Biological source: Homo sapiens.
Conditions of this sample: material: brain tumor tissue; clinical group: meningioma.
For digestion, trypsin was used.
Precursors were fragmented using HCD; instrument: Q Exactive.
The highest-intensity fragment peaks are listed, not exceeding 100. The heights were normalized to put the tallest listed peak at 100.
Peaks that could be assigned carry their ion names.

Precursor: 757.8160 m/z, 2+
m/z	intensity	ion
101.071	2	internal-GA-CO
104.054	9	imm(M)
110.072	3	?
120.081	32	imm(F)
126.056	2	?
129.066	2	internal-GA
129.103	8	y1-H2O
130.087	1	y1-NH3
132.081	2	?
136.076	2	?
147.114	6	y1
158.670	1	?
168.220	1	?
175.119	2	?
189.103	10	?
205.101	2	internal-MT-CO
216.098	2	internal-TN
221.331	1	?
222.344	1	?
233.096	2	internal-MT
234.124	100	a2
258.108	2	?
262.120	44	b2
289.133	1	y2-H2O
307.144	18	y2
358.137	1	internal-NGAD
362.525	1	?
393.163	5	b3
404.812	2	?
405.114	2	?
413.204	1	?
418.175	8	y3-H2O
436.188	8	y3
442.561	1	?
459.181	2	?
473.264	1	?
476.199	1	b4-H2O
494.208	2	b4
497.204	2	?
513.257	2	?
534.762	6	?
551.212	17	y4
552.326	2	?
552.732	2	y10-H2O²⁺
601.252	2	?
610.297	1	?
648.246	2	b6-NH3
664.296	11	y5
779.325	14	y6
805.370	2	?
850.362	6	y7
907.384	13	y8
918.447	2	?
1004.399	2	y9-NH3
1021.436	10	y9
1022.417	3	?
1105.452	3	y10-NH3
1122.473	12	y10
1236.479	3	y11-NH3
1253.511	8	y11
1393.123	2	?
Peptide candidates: {"[Carbamidomethyl]-GFMTNGADIDEC[Carbamidomethyl]K": "70%", "anything else": "30%"}